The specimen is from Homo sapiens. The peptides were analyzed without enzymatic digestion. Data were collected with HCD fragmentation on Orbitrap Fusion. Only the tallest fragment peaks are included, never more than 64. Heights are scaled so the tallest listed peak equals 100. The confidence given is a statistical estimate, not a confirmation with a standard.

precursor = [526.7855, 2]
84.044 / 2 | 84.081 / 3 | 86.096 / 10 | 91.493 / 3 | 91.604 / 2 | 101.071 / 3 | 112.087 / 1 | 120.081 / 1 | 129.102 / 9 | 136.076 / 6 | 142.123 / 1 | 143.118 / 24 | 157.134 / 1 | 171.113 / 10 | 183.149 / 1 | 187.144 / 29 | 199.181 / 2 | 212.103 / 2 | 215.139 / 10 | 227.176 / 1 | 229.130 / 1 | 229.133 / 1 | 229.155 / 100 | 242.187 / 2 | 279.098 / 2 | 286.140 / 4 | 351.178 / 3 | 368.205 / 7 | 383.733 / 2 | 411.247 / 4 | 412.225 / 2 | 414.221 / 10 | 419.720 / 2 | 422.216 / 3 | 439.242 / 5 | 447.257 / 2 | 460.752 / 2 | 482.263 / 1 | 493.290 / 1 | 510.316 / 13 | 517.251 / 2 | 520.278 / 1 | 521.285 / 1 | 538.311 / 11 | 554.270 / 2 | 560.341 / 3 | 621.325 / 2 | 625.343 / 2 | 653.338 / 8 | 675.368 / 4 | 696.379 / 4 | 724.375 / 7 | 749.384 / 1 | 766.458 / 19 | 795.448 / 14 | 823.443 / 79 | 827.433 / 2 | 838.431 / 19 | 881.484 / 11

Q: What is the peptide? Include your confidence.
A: TLYDLKTQA (0.99)

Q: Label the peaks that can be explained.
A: 84.044 Q-NH3 immonium; 84.081 K-NH3 immonium; 86.096 L/I immonium; 101.071 Q immonium; 136.076 Y immonium; 187.144 a2+; 215.139 b2+; 419.720 y7++; 447.257 y4+; 482.263 b8++; 560.341 y5+; 675.368 y6+; 838.431 y7+
Probable co-eluting peptide: AVDPNRAVPL (2+, m/z 526.30): 171.113 b2+; 229.155 y2+; 286.140 b3+; 653.338 b6+; 724.375 b7+; 766.458 y7+; 823.443 b8+; 881.484 y8+